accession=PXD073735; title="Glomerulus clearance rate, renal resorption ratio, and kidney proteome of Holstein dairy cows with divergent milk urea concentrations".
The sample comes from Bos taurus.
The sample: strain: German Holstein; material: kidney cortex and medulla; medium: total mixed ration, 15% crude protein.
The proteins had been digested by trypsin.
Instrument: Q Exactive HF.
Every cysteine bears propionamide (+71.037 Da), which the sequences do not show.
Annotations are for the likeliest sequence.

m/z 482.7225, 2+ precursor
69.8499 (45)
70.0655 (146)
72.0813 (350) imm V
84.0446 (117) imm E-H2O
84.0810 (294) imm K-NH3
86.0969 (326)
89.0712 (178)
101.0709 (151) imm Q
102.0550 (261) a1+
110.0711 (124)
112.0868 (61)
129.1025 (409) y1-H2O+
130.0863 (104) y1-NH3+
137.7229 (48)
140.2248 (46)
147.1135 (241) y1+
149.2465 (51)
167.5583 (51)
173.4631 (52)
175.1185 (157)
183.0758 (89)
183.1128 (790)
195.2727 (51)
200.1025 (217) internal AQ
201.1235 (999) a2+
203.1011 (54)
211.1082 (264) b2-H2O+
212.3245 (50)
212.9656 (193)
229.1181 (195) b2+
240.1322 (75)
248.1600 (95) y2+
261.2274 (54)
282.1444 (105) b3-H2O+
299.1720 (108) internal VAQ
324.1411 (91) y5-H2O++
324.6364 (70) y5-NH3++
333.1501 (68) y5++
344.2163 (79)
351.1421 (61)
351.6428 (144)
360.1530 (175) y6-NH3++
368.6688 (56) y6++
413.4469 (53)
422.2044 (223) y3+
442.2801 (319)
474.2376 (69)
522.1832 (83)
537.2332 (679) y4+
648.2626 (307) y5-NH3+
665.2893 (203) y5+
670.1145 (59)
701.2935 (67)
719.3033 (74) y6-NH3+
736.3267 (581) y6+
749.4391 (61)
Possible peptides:
* EVAQDCTK - 99%
Error: -2.8 ppm; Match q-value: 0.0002; Source protein: Mitochondrial import receptor subunit TOM70 (TOMM70, Q08E34); Protein positions: 172-179; Organism: Bos taurus; Order not fixed by the main ion series: E1-V2